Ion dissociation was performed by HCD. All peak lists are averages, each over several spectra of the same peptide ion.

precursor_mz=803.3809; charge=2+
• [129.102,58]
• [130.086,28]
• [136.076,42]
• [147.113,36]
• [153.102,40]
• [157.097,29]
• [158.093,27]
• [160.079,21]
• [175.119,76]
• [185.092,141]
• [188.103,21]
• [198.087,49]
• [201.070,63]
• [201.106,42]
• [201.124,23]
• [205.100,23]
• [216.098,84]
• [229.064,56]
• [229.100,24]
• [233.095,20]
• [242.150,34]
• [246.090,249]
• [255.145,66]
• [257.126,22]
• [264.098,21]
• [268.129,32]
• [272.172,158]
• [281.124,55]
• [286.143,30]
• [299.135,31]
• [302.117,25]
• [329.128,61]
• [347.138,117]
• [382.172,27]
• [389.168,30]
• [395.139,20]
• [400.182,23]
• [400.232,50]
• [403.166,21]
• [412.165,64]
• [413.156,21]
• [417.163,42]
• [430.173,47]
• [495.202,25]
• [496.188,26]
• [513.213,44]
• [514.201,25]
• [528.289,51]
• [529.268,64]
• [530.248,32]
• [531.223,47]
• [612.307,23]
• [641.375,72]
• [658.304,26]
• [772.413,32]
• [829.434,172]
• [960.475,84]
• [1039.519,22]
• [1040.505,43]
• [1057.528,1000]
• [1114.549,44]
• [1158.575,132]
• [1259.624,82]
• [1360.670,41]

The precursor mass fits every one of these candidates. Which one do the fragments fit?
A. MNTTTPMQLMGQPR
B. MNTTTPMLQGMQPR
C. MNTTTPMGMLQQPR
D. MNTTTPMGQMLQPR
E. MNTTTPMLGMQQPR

It's C: MNTTTPMGMLQQPR. b and y ions matched in the spectrum: 12 for A, 12 for B, 15 for C, 13 for D and 13 for E.

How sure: firm
Fragment assignments: {"158.093": "y1-NH3+", "175.119": "y1+", "188.103": "int. NT-CO", "198.087": "int. NT-H2O", "201.106": "int. PM-CO", "216.098": "int. NT", "229.064": "b2-NH3+", "229.100": "int. PM", "242.150": "int. LQ", "246.090": "b2+", "255.145": "y2-NH3+", "257.126": "int. QQ", "272.172": "y2+", "329.128": "b3-H2O+", "347.138": "b3+", "400.232": "y3+", "417.163": "int. PMGM", "430.173": "b4-H2O+", "528.289": "y4+", "529.268": "y9++", "530.248": "int. PMGML", "531.223": "b5-H2O+", "641.375": "y5+", "658.304": "int. PMGMLQ", "772.413": "y6+", "829.434": "y7+", "960.475": "y8+", "1040.505": "y9-NH3+", "1057.528": "y9+", "1158.575": "y10+", "1259.624": "y11+", "1360.670": "y12+"}